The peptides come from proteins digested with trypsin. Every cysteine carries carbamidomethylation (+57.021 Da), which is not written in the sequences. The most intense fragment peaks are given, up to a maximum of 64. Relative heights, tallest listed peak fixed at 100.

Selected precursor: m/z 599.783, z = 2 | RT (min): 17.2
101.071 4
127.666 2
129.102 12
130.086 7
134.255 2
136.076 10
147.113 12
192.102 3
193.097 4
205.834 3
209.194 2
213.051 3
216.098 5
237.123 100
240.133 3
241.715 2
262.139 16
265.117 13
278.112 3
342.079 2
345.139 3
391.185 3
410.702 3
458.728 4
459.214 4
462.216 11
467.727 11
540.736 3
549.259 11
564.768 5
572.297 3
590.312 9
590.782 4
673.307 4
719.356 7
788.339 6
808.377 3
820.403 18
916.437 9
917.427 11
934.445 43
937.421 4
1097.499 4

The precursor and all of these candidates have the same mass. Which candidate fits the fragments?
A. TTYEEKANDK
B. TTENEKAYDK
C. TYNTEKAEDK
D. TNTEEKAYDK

Answer: C

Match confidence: 0.99
Peaks accounted for: {"y(1)-H2O": 129.102, "y(1)-NH3": 130.086, "imm(Y)": 136.076, "y(1)": 147.113, "NT internal": 216.098, "a(2)": 237.123, "y(2)": 262.139, "b(2)": 265.117, "YN internal": 278.112, "NTE internal": 345.139, "y(3)": 391.185, "y(7)^2+": 410.702, "y(8)-H2O^2+": 458.728, "y(8)-NH3^2+": 459.214, "y(4)": 462.216, "y(8)^2+": 467.727, "y(9)-NH3^2+": 540.736, "y(9)^2+": 549.259, "y(5)-H2O": 572.297, "y(5)": 590.312, "parent-H2O^2+": 590.782, "y(6)": 719.356, "b(7)": 808.377, "y(7)": 820.403, "y(8)-H2O": 916.437, "y(8)-NH3": 917.427, "y(8)": 934.445, "b(8)": 937.421, "y(9)": 1097.499}